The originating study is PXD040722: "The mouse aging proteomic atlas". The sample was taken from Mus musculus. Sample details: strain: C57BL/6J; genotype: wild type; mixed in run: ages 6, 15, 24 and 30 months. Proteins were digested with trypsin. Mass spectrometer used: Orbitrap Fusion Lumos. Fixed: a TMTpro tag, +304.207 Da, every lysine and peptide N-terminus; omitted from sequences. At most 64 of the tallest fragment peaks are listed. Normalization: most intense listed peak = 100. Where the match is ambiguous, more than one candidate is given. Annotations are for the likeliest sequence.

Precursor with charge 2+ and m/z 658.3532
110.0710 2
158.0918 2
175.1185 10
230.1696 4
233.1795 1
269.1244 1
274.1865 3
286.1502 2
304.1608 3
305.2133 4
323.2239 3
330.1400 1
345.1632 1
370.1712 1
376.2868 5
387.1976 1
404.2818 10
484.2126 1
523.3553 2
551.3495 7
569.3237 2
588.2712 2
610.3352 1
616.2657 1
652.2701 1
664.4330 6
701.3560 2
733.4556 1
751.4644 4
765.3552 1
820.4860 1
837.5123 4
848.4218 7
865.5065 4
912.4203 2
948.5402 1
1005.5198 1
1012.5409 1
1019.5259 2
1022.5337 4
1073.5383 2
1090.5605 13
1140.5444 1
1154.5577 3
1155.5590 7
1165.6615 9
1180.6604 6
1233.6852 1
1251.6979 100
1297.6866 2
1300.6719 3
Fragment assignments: y1+ 175.1185, y2+ 304.1608, y5+ 652.2701, y6+ 765.3552, y7+ 912.4203, b1+ 404.2818, b2+ 551.3495, b3+ 664.4330, b4+ 751.4644, b5+ 865.5065, b6+ 1012.5409, y1-NH3+ 158.0918, y2-H2O+ 286.1502, y3-CH4SO+ 387.1976, y5-CH4SO+ 588.2712, y6-CH4SO+ 701.3560, y7-CH4SO+ 848.4218, b4-H2O+ 733.4556, b6-CH4SO+ 948.5402, a1+ 376.2868, a2+ 523.3553, a5+ 837.5123, cleaved tag 305.2133
Sequence: VFLSNM(+15.99)ER
Confidence: 0.99
Alternative assignments: -
Mods: oxidation on M6; Theoretical neutral mass: 1314.6927 Da; Mass error: -0.6 ppm; Matched intensity: 31%; Backbone bonds with an ion: 7 of 7; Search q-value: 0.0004; From protein: Inositol monophosphatase 2 (Impa2, Q91UZ5); Protein's organism: Mus musculus; Neutral mass: 1314.692 Da; Order not fixed by the main ion series: none